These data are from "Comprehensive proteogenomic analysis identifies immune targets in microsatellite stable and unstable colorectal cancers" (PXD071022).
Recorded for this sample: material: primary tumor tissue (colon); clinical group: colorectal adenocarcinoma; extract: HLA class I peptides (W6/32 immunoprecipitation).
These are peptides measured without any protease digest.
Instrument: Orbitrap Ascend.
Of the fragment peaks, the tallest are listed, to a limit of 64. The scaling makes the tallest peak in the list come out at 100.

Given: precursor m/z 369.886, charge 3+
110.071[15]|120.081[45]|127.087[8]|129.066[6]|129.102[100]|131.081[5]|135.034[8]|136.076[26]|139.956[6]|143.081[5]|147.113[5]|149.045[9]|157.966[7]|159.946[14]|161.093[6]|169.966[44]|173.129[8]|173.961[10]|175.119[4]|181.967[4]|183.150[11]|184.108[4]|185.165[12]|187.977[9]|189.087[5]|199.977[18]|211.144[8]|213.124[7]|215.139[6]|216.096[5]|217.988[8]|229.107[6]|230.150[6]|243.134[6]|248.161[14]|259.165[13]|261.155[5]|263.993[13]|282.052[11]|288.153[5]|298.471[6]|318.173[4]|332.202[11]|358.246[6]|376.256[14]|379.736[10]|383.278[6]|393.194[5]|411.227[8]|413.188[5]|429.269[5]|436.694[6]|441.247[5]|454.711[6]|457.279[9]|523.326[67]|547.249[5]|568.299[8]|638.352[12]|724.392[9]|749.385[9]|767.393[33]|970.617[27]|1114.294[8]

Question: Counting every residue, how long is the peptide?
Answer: Peptide length = 9 residues.

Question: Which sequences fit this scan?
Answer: KVIEDFKTK 0.99

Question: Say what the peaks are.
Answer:
* 120.081 = Imm-F
* 129.102 = y1-H2O
* 147.113 = y1
* 211.144 = b2-NH3
* 230.150 = y2-H2O
* 248.161 = y2
* 358.246 = y3-H2O
* 376.256 = y3
* 523.326 = y4
* 568.299 = b5-NH3
* 638.352 = y5
* 749.385 = y6-H2O
* 767.393 = y6

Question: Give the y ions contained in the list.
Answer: y1, y2, y3, y4, y5 and y6.

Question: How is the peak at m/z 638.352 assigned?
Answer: The signal at m/z 638.352 corresponds to y5, namely the last 5 residues (DFKTK), charge 1+.

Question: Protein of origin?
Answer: V-type proton ATPase subunit C 2 (ATP6V1C2, Q8NEY4), residues 231 to 239.